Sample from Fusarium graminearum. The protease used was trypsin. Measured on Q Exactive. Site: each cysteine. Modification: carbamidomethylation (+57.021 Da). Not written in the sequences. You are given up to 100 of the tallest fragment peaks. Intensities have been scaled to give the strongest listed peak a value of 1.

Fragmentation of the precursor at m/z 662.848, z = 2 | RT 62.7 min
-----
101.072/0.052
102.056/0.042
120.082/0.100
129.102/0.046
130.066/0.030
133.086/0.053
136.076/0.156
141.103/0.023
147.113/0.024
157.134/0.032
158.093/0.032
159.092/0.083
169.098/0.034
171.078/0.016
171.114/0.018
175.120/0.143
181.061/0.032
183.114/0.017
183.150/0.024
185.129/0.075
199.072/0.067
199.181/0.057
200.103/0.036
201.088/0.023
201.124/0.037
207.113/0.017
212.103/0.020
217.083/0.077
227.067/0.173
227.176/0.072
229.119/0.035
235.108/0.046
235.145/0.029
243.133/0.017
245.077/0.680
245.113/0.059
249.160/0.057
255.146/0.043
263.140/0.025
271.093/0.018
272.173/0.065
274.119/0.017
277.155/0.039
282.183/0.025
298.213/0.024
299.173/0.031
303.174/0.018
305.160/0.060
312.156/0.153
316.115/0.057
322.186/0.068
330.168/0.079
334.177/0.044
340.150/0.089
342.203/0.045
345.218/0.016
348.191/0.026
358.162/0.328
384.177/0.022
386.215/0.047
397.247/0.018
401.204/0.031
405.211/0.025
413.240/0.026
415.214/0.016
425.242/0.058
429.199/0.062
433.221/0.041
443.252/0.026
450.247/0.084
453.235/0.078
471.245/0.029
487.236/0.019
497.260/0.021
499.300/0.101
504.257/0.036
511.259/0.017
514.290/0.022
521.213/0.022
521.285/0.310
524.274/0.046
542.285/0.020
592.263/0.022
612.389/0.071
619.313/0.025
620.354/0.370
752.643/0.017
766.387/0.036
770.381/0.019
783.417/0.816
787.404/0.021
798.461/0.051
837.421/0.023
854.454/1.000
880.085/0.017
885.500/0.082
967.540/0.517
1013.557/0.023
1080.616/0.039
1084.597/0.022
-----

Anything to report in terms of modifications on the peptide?
No, none to report.

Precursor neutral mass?
The expression (m/z − 1.00728) × 2 evaluates to 1323.681 Da.

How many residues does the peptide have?
A total of 11 residues.

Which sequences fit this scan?
EDILAYVAQFR
Estimated confidence: very high
Other candidates: n/a

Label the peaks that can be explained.
mz,ion
101.072,imm(Q)
102.056,a1
120.082,imm(F)
136.076,imm(Y)
157.134,int(LA-CO)
158.093,y1-NH3
171.114,int(VA)
175.120,y1
185.129,int(LA)
199.181,int(IL-CO)
200.103,int(AQ)
201.124,int(DI-CO)
207.113,int(AY-CO)
217.083,a2
227.067,b2-H2O
227.176,int(IL)
229.119,int(DI)
235.108,int(AY)
235.145,int(YV-CO)
245.077,b2
263.140,int(YV)
298.213,int(ILA)
299.173,int(VAQ)
305.160,y2-NH3
322.186,y2
330.168,a3
334.177,int(AYV)
340.150,b3-H2O
342.203,int(DIL)
348.191,int(LAY)
358.162,b3
405.211,int(AYVA)
413.240,int(DILA)
433.221,y3-NH3
443.252,a4
450.247,y3
453.235,b4-H2O
471.245,b4
504.257,y4-NH3
514.290,a5
521.285,y4
524.274,b5-H2O
542.285,b5
620.354,y5
766.387,y6-NH3
783.417,y6
837.421,y7-NH3
854.454,y7
967.540,y8
1080.616,y9
Probable co-eluting peptide: IYLDNPALAQSWLLNPR, charge 3, m/z 662.03; its peaks: y2 272.173, b2 277.155, y3 386.215, y4 499.300, y5 612.389, b5 619.313, b7 787.404, y6 798.461, y7 885.500, y8 1013.557, y9 1084.597